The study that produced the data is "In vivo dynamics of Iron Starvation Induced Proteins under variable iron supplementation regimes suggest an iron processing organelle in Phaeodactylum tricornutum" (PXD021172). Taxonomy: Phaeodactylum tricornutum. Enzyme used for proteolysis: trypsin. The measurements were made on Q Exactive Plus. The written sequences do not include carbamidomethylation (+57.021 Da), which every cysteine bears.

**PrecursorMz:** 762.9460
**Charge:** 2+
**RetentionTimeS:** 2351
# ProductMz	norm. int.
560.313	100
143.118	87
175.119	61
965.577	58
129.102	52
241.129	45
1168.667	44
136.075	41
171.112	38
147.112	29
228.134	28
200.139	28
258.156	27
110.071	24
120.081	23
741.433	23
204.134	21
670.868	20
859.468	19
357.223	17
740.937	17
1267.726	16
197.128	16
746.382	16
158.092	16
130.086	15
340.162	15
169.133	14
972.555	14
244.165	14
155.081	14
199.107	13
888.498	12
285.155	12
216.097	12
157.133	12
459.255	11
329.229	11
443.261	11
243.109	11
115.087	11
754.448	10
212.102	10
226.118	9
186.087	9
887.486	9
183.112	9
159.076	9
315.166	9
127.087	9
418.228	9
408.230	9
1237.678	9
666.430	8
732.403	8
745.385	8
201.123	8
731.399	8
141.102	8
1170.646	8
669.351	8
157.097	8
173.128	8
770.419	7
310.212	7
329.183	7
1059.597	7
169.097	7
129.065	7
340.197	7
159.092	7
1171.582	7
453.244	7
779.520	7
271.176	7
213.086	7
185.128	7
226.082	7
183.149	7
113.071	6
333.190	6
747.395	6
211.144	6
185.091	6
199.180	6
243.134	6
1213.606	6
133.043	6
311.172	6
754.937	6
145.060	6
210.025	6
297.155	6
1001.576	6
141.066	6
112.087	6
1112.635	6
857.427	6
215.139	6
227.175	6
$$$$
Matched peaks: 112.087 is R-NH3 immonium, 158.092 is y1-NH3, 175.119 is y1, 241.129 is b2-NH3, 258.156 is b2, 271.176 is y2-NH3, 310.212 is internal PVI, 329.229 is a3, 340.197 is b3-NH3, 357.223 is b3, 560.313 is y5, 666.430 is b6, 746.382 is y7, 754.448 is precursor-NH3 2+, 779.520 is b7, 859.468 is y8, 965.577 is b9, 972.555 is y9, 1168.667 is y11, 1237.678 is b12, 1267.726 is y12
Candidate sequences: {"TRVPVIIADSGQLR": "99%"}
PTMs: none
Monoisotopic mass: 1523.8784 Da
Precursor mass error: -0.6 ppm
Organism: Phaeodactylum tricornutum
Observed mass: 1523.877 Da
Order taken from the database: T1-R2, P4-V5, A8-D9, S10-Q12